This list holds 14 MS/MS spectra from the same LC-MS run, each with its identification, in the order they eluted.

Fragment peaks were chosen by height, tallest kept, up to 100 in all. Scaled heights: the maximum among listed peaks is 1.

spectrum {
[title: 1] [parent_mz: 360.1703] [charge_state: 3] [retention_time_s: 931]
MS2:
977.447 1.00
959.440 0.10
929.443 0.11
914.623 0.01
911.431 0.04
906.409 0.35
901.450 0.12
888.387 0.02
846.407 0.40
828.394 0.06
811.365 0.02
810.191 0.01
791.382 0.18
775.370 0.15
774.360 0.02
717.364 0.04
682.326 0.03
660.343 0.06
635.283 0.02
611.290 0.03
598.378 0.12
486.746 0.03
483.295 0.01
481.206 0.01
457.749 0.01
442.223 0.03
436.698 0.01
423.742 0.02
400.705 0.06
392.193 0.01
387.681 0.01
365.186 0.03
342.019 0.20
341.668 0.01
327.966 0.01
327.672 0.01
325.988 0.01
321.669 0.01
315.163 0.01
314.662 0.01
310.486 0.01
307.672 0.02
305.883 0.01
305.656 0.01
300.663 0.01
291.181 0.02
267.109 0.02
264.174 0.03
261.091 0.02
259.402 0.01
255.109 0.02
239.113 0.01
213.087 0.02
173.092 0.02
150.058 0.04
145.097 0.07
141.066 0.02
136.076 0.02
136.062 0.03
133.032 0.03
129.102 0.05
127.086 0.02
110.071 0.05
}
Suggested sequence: TADRERAEM, confident
Monoisotopic mass: 1077.4873 Da
Order not fixed by the main ion series: E5-R6
Fragment assignments:
150.058 → y1 +M
635.283 → y5
791.382 → y6 +R
906.409 → y7 +D
977.447 → y8 +A
173.092 → b2 +TA
365.186 → b6 2+
400.705 → b7 2+ +A
929.443 → b8 +E
261.091 → y2-H2O
774.360 → y6-NH3
387.681 → y6-NH3 2+
959.440 → y8-H2O
392.193 → b7-NH3 2+
911.431 → b8-H2O
145.097 → a2
901.450 → a8

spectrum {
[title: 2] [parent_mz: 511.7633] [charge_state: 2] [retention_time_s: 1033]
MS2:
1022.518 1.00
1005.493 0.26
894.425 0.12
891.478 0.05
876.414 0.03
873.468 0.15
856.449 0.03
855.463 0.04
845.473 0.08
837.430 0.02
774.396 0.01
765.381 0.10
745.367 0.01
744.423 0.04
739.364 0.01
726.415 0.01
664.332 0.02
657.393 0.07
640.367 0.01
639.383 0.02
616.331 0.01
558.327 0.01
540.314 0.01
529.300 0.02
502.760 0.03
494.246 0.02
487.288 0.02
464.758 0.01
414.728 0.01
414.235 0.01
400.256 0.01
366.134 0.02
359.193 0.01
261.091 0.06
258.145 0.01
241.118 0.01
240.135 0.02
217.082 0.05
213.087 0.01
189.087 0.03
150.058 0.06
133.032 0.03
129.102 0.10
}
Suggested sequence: KETKAVSEM, confident
Monoisotopic mass: 1021.5114 Da
Order not fixed by the main ion series: none
Fragment assignments:
150.058 → y1 +M
366.134 → y3 +SE
664.332 → y6 +KAV
765.381 → y7 +T
894.425 → y8 +E
258.145 → b2 +KE
359.193 → b3 +T
487.288 → b4 +K
558.327 → b5 +A
657.393 → b6 +V
744.423 → b7 +S
873.468 → b8 +E
261.091 → y2-H2O
876.414 → y8-H2O
240.135 → b2-H2O
241.118 → b2-NH3
540.314 → b5-H2O
639.383 → b6-H2O
640.367 → b6-NH3
726.415 → b7-H2O
855.463 → b8-H2O
856.449 → b8-NH3
845.473 → a8
502.760 → precursor-H2O 2+
1022.518 → precursor
400.256 → internal-TKAV

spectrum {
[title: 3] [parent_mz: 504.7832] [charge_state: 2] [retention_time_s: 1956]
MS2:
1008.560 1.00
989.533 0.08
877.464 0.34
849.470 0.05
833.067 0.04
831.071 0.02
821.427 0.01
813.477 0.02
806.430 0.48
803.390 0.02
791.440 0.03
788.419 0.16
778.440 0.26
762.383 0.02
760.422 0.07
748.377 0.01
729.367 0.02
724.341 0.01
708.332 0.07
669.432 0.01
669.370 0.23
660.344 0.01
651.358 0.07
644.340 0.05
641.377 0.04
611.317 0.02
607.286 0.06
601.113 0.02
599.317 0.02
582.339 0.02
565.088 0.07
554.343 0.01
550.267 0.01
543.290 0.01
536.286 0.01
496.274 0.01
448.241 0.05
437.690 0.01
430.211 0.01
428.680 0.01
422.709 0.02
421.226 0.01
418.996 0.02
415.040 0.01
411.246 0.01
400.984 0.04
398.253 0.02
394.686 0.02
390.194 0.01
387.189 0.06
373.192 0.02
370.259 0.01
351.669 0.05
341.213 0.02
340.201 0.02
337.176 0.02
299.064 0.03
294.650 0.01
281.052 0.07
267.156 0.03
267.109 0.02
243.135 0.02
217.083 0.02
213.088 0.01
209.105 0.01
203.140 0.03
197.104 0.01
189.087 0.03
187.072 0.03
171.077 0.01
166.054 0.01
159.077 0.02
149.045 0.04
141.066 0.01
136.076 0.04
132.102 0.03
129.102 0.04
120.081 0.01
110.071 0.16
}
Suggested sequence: RQLPSSHAL, confident
Monoisotopic mass: 1007.5512 Da
Order not fixed by the main ion series: R1-L3, P4-S5
Fragment assignments:
132.102 → y1 +L
203.140 → y2 +A
340.201 → y3 +H
611.317 → y6 +PSS
398.253 → b3 +RQL
582.339 → b5 +PS
669.370 → b6 +S
806.430 → b7 +H
877.464 → b8 +A
267.156 → b2-H2O
651.358 → b6-H2O
788.419 → b7-H2O
370.259 → a3
554.343 → a5
641.377 → a6
778.440 → a7
849.470 → a8
496.274 → precursor-NH3 2+
1008.560 → precursor
110.071 → Imm-H

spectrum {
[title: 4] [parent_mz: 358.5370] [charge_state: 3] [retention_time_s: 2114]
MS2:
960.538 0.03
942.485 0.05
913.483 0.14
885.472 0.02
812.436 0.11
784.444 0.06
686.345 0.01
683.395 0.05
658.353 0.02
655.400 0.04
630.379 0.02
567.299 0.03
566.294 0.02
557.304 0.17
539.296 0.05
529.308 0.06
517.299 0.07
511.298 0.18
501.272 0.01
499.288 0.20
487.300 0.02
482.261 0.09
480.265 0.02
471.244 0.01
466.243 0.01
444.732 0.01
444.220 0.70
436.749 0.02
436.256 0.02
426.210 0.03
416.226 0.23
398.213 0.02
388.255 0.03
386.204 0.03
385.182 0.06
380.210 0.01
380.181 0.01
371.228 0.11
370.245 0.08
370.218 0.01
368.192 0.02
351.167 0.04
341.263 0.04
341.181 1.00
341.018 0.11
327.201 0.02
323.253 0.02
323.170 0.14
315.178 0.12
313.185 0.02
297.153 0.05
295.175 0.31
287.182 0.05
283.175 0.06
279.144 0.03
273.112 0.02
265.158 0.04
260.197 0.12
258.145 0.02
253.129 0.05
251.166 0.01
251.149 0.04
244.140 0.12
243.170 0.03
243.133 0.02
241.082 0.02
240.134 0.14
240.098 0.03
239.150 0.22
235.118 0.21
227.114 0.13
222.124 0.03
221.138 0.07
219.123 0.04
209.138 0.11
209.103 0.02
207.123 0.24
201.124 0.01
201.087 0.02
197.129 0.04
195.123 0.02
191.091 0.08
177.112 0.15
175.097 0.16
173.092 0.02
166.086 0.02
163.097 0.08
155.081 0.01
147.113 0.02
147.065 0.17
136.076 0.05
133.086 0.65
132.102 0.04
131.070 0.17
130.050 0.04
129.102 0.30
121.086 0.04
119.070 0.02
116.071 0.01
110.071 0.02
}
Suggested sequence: SRAELEQKI, confident
Monoisotopic mass: 1072.5877 Da
Order not fixed by the main ion series: S1-R2
Fragment assignments:
132.102 → y1 +I
260.197 → y2 +K
388.255 → y3 +Q
517.299 → y4 +E
630.379 → y5 +L
244.140 → b2 +SR
315.178 → b3 +A
444.220 → b4 +E
557.304 → b5 +L
686.345 → b6 +E
243.170 → y2-NH3
370.245 → y3-H2O
371.228 → y3-NH3
499.288 → y4-H2O
227.114 → b2-NH3
426.210 → b4-H2O
539.296 → b5-H2O
287.182 → a3
416.226 → a4
529.308 → a5
658.353 → a6
368.192 → internal-EQK-H2O
386.204 → internal-EQK

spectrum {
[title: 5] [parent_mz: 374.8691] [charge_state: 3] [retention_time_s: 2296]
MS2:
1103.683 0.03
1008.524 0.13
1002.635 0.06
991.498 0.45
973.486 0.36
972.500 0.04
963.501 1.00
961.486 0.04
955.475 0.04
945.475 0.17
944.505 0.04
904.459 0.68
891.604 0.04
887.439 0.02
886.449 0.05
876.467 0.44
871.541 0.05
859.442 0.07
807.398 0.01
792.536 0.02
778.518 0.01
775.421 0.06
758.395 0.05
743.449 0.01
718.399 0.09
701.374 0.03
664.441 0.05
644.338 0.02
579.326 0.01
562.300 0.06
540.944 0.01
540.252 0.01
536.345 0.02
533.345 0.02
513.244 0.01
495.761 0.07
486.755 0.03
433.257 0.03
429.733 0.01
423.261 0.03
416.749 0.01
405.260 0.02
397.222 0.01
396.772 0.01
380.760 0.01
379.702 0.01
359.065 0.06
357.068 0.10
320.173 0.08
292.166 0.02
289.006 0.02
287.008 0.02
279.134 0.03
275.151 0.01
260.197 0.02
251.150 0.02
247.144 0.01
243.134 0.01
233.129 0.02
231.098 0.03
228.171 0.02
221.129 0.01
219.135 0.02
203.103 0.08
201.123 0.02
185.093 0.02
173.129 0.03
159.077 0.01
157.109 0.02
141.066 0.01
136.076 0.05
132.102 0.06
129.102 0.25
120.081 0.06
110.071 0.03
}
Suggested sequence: RYLERGESI, confident
Monoisotopic mass: 1121.5829 Da
Order not fixed by the main ion series: R1-Y2
Fragment assignments:
132.102 → y1 +I
219.135 → y2 +S
320.173 → b2 +RY
433.257 → b3 +L
562.300 → b4 +E
718.399 → b5 +R
775.421 → b6 +G
904.459 → b7 +E
991.498 → b8 +S
201.123 → y2-H2O
701.374 → b5-NH3
758.395 → b6-NH3
379.702 → b6-NH3 2+
886.449 → b7-H2O
887.439 → b7-NH3
973.486 → b8-H2O
405.260 → a3
876.467 → a7
963.501 → a8
136.076 → Imm-Y

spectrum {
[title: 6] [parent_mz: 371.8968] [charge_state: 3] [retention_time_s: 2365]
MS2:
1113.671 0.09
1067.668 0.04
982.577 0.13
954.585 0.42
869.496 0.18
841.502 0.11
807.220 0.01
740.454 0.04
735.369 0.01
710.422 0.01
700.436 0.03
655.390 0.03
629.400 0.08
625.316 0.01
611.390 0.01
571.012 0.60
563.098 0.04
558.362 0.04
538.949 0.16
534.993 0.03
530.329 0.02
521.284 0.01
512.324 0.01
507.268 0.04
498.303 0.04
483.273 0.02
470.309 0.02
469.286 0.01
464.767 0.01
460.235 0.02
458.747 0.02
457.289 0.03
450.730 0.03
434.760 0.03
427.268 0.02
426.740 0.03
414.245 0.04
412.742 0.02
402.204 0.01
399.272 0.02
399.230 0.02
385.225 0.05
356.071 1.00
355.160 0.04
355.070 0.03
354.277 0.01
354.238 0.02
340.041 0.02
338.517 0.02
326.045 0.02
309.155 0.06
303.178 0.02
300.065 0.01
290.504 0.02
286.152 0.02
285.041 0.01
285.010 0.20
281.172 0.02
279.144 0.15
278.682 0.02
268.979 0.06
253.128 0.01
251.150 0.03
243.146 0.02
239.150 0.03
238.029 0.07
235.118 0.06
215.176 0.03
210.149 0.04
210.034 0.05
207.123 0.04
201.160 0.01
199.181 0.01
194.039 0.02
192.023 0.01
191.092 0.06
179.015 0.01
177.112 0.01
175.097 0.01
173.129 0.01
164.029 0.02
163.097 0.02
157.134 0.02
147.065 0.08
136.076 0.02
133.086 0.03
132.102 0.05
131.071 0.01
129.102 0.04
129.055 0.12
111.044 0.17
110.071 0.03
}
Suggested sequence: REKAVRELL, probable
Monoisotopic mass: 1112.6666 Da
Order not fixed by the main ion series: R1-E2
Fragment assignments:
132.102 → y1 +L
530.329 → y4 +REL
629.400 → y5 +V
700.436 → y6 +A
286.152 → b2 +RE
414.245 → b3 +K
243.146 → b4 2+ +A
740.454 → b6 +VR
869.496 → b7 +E
982.577 → b8 +L
512.324 → y4-H2O
611.390 → y5-H2O
426.740 → b7-NH3 2+
841.502 → a7
954.585 → a8
1113.671 → precursor

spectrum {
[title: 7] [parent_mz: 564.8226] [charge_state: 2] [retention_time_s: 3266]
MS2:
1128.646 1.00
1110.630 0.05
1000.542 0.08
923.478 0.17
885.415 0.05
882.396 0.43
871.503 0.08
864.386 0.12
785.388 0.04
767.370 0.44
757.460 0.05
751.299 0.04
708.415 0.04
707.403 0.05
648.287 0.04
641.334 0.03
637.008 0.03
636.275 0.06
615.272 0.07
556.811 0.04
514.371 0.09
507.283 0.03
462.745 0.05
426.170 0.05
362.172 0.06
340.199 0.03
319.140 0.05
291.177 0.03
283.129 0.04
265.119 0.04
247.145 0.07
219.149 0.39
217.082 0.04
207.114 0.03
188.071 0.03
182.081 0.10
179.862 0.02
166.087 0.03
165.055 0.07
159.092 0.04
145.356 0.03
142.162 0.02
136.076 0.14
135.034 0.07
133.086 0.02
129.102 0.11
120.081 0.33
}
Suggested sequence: KENQDIRLL, probable
Monoisotopic mass: 1127.6299 Da
Order not fixed by the main ion series: Q4-D5, I6-L9
Fragment assignments:
514.371 → y4
757.460 → y6 +QD
871.503 → y7 +N
1000.542 → y8 +E
615.272 → b5

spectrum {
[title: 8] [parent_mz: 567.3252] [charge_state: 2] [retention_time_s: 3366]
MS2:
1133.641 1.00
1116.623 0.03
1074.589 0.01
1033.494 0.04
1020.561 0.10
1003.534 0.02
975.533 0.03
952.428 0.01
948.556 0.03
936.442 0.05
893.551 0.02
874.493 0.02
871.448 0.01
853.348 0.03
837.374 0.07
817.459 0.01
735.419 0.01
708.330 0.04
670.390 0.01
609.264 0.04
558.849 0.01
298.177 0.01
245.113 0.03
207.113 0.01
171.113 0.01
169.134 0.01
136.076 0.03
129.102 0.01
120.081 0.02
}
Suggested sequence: REIAFTRQL, probable
Monoisotopic mass: 1132.6353 Da
Order not fixed by the main ion series: R1-I3, A4-R7, Q8-L9
Fragment assignments:
735.419 → y6
874.493 → b7
1133.641 → precursor
120.081 → Imm-F

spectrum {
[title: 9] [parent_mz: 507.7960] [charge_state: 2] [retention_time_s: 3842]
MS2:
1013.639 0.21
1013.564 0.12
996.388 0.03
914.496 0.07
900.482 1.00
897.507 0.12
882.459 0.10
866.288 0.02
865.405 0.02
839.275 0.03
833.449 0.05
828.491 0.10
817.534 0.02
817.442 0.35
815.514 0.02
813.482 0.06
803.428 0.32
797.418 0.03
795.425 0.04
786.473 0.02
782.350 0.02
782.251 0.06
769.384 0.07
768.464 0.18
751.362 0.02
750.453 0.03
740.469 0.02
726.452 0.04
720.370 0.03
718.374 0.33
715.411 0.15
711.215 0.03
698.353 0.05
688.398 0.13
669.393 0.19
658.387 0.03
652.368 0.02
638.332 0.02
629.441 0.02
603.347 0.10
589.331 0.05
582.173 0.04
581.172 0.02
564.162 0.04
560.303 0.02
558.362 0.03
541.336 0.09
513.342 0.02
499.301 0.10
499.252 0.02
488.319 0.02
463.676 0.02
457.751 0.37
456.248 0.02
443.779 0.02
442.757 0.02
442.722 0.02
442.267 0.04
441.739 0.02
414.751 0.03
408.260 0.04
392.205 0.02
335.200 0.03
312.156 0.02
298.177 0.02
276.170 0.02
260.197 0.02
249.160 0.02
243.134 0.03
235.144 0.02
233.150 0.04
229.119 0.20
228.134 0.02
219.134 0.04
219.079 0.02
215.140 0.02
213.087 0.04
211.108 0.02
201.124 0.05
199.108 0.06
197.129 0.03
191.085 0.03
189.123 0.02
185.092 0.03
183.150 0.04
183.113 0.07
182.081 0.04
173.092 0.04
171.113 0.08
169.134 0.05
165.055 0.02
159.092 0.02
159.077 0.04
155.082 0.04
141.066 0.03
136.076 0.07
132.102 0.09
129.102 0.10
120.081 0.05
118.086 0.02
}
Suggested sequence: KEALVQVEV, probable
Monoisotopic mass: 1013.5757 Da
Order not fixed by the main ion series: K1-L4
Fragment assignments:
118.086 → y1 +V
442.267 → b4
541.336 → b5 +V
669.393 → b6 +Q
335.200 → b6 2+
768.464 → b7 +V
897.507 → b8 +E
229.119 → y2-H2O
456.248 → y4-H2O
312.156 → b3-NH3
652.368 → b6-NH3
750.453 → b7-H2O
513.342 → a5
740.469 → a7
Likely also present: TPVDDRISL (2+, m/z 508.28): y1 132.102, b2 199.108, y2 219.134, b3 298.177, y4 488.319, y5 603.347, y6 718.374, b7 797.418, y7 817.442, y8 914.496

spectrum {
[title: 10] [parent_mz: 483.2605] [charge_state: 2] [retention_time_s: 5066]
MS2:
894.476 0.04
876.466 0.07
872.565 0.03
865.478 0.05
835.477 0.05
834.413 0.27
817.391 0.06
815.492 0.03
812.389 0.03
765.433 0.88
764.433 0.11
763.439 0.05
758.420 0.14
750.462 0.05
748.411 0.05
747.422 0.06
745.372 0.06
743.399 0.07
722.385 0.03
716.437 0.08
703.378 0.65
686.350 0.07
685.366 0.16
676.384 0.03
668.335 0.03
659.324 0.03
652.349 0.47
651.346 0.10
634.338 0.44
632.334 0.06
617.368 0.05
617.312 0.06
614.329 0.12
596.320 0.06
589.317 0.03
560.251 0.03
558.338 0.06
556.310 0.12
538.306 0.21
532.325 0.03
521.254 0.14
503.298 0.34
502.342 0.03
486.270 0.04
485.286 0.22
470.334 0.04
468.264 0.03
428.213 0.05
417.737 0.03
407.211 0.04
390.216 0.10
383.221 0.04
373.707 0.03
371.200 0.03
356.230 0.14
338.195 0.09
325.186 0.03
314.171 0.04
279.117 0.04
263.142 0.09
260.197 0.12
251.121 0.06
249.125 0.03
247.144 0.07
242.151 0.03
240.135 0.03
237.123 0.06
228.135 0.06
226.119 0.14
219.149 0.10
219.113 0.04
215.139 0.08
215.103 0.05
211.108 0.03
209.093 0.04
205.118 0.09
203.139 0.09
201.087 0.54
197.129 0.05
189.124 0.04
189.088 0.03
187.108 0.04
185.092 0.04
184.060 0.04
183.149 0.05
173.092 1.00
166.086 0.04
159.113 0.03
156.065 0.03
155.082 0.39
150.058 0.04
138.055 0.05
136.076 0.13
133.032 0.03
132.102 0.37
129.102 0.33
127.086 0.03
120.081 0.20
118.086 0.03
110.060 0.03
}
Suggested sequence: AELNKFML, confident
Monoisotopic mass: 964.5052 Da
Order not fixed by the main ion series: none
Fragment assignments:
132.102 → y1 +L
263.142 → y2 +M
538.306 → y4 +KF
652.349 → y5 +N
765.433 → y6 +L
383.221 → y6 2+
894.476 → y7 +E
201.087 → b2 +AE
314.171 → b3 +L
428.213 → b4 +N
556.310 → b5 +K
703.378 → b6 +F
834.413 → b7 +M
748.411 → y6-NH3
876.466 → y7-H2O
685.366 → b6-H2O
686.350 → b6-NH3
817.391 → b7-NH3
173.092 → a2
228.135 → internal-LN
251.121 → internal-FM-CO
279.117 → internal-FM
356.230 → internal-LNK
390.216 → internal-NKF
407.211 → internal-KFM
503.298 → internal-LNKF
521.254 → internal-NKFM
120.081 → Imm-F

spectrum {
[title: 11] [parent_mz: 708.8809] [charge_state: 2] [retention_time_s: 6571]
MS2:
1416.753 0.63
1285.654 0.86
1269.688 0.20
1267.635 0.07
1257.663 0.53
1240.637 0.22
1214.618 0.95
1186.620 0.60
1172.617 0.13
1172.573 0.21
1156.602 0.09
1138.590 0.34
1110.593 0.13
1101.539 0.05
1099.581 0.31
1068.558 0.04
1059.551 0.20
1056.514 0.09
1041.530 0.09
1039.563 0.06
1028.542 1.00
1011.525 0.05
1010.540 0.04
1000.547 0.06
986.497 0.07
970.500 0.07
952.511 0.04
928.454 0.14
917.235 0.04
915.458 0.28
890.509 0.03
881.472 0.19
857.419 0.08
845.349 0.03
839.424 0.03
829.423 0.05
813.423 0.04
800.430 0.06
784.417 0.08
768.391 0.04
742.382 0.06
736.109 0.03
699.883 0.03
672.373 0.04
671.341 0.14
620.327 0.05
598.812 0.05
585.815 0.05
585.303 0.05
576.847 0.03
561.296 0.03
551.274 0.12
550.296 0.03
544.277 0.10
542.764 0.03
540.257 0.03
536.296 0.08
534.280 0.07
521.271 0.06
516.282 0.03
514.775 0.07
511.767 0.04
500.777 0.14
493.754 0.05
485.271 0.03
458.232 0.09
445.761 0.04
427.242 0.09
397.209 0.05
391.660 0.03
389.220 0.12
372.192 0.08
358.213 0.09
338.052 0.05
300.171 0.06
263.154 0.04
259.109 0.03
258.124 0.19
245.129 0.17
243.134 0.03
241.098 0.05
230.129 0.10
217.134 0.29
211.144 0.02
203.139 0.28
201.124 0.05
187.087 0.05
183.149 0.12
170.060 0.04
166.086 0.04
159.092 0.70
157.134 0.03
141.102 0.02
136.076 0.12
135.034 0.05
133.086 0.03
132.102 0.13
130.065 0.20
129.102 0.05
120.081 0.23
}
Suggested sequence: FPIGEKQDIWAL, confident
Monoisotopic mass: 1415.7449 Da
Order not fixed by the main ion series: G4-E5
Fragment assignments:
132.102 → y1 +L
203.139 → y2 +A
389.220 → y3 +W
1059.551 → y9
1269.688 → y11 +PI
245.129 → b2 +FP
358.213 → b3 +I
544.277 → b5 +GE
672.373 → b6 +K
800.430 → b7 +Q
915.458 → b8 +D
458.232 → b8 2+
1028.542 → b9 +I
514.775 → b9 2+
1214.618 → b10 +W
1285.654 → b11 +A
1041.530 → y9-H2O
521.271 → y9-H2O 2+
1010.540 → b9-H2O
1011.525 → b9-NH3
598.812 → b10-H2O 2+
217.134 → a2
516.282 → a5
1000.547 → a9
1186.620 → a10
1257.663 → a11
1416.753 → precursor
183.149 → internal-PI-CO
211.144 → internal-PI
230.129 → internal-WA-CO
258.124 → internal-WA
300.171 → internal-IW
397.209 → internal-PIGE
485.271 → internal-KQDI
120.081 → Imm-F
159.092 → Imm-W

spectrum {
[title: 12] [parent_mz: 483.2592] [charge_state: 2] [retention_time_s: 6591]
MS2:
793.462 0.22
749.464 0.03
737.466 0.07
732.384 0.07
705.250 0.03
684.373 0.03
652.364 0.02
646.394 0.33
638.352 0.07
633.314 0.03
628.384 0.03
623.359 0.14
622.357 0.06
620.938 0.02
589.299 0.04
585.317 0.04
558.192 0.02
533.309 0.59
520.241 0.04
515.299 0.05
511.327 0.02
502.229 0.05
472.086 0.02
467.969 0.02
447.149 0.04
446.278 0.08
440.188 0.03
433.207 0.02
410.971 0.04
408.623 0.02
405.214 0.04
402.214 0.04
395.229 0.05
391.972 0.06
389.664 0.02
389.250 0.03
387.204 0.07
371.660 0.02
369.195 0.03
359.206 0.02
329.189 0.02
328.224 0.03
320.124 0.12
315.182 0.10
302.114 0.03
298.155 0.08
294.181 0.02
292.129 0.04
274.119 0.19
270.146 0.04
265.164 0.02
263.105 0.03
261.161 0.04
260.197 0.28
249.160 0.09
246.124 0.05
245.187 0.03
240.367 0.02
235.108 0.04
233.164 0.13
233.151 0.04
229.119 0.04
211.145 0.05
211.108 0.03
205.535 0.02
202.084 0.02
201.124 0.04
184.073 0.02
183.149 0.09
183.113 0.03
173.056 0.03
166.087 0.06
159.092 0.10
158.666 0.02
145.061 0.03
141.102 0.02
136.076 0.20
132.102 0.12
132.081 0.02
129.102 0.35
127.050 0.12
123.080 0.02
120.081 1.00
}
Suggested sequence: GDFLSWKL, confident
Monoisotopic mass: 964.5018 Da
Order not fixed by the main ion series: G1-D2
Fragment assignments:
132.102 → y1 +L
260.197 → y2 +K
446.278 → y3 +W
533.309 → y4 +S
646.394 → y5 +L
793.462 → y6 +F
173.056 → b2 +GD
320.124 → b3 +F
433.207 → b4 +L
520.241 → b5 +S
515.299 → y4-H2O
628.384 → y5-H2O
302.114 → b3-H2O
502.229 → b5-H2O
145.061 → a2
292.129 → a3
405.214 → a4
183.113 → internal-LS-H2O
201.124 → internal-LS
233.164 → internal-FL-CO
235.108 → internal-DF-CO
246.124 → internal-SW-CO
261.161 → internal-FL
263.105 → internal-DF
274.119 → internal-SW
315.182 → internal-WK
369.195 → internal-LSW-H2O
387.204 → internal-LSW
402.214 → internal-SWK
120.081 → Imm-F
159.092 → Imm-W

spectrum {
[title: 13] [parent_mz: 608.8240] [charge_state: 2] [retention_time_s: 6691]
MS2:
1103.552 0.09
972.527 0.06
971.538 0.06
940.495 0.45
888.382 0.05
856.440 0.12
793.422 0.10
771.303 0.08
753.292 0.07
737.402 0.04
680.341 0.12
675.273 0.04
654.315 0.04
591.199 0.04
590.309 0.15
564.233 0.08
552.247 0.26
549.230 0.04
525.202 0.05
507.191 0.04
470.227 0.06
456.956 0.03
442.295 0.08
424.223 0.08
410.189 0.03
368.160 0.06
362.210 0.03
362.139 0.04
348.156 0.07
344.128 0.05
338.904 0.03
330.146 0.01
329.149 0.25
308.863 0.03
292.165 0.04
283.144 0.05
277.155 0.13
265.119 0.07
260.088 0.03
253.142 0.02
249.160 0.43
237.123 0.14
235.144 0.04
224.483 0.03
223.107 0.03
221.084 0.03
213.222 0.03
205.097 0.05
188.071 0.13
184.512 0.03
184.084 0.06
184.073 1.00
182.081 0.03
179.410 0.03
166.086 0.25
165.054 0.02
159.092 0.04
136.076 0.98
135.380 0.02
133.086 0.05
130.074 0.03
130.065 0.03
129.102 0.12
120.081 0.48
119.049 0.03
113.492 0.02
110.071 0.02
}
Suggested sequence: LYFLKPSYW, confident
Monoisotopic mass: 1215.6328 Da
Order not fixed by the main ion series: P6-S7
Fragment assignments:
205.097 → y1 +W
368.160 → y2 +Y
552.247 → y4 +PS
680.341 → y5 +K
793.422 → y6 +L
940.495 → y7 +F
1103.552 → y8 +Y
277.155 → b2 +LY
424.223 → b3 +F
249.160 → a2
330.146 → internal-PSY-H2O
348.156 → internal-PSY
120.081 → Imm-F
136.076 → Imm-Y
159.092 → Imm-W

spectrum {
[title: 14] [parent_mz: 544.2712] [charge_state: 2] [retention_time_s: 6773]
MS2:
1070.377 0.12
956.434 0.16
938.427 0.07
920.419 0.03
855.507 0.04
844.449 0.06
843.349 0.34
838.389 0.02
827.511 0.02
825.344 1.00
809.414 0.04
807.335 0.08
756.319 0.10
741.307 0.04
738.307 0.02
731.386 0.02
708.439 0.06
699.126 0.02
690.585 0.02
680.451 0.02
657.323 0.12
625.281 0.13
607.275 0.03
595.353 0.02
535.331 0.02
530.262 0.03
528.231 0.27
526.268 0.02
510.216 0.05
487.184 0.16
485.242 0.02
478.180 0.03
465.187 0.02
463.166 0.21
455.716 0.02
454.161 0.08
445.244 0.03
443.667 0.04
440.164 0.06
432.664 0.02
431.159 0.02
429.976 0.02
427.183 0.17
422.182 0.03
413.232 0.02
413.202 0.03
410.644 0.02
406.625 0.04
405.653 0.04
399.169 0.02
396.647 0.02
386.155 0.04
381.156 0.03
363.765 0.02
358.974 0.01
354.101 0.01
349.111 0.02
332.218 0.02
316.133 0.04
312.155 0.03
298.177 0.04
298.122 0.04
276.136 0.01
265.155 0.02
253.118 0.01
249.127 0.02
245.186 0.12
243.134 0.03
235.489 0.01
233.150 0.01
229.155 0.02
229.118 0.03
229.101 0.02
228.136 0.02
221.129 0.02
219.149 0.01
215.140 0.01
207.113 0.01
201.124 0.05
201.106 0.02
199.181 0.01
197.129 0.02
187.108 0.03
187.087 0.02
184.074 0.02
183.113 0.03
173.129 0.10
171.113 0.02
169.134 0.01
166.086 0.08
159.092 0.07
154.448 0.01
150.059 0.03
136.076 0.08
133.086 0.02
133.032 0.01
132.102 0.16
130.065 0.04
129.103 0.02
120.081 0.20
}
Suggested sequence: TPVDDPMSLL, confident
Monoisotopic mass: 1086.5267 Da
Order not fixed by the main ion series: T1-V3
Fragment assignments:
132.102 → y1 +L
245.186 → y2 +L
332.218 → y3 +S
298.177 → b3 +TPV
413.202 → b4 +D
528.231 → b5 +D
625.281 → b6 +P
756.319 → b7 +M
843.349 → b8 +S
956.434 → b9 +L
445.244 → y4-H2O
657.323 → y6-H2O
510.216 → b5-H2O
607.275 → b6-H2O
738.307 → b7-H2O
825.344 → b8-H2O
938.427 → b9-H2O
171.113 → a2
169.134 → internal-PV-CO
173.129 → internal-SL-CO
183.113 → internal-SL-H2O
197.129 → internal-PV
201.106 → internal-PM-CO
201.124 → internal-SL
229.101 → internal-PM
298.122 → internal-PMS-H2O
312.155 → internal-PVD
316.133 → internal-PMS
427.183 → internal-PVDD
431.159 → internal-DPMS

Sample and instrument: Sample origin: Homo sapiens. Experimental condition: material: primary tumor tissue (large intestine); clinical group: colorectal adenocarcinoma; extract: HLA class I peptides (W6/32 immunoprecipitation). The peptides were not produced by a protease digestion step. The instrument used was Orbitrap Ascend.